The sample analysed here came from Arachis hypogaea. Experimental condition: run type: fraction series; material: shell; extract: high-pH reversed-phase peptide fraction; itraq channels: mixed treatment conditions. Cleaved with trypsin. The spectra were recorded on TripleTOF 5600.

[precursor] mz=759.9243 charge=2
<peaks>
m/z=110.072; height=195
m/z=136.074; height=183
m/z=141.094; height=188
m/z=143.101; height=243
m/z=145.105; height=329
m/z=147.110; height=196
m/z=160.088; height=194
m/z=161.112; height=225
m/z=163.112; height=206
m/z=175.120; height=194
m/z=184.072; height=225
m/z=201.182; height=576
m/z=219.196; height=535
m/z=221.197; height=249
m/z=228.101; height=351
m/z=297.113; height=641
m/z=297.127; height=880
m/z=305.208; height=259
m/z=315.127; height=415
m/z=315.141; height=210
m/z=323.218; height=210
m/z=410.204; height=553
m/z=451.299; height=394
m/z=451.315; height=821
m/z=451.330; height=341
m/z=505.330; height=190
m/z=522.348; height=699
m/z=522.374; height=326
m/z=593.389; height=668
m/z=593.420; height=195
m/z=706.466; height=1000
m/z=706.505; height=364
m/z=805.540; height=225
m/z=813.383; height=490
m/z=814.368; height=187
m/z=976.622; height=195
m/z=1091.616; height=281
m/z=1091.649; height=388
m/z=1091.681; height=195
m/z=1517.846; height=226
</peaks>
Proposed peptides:
- (+42.01)-ANSIDGNVLAAK(+304.21): very high, 99%
Calculated mass: 1517.8356 Da | Precursor error: -1.0 ppm | Matched intensity: 46% | Bonds covered: 9 of 11 | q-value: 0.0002 | Measured neutral mass: 1517.834 Da | Order taken from the database: A1-N2, G6-N7
Marked peaks: {"706.47": "y(4)", "451.32": "y(1)", "522.35": "y(2)", "593.39": "y(3)", "297.11": "b(3)-H2O", "410.20": "b(4)-H2O", "813.38": "b(8)", "315.13": "b(3)", "1091.65": "y(8)", "228.10": "b(2)", "805.54": "y(5)", "976.62": "y(7)", "505.33": "y(2)-NH3"}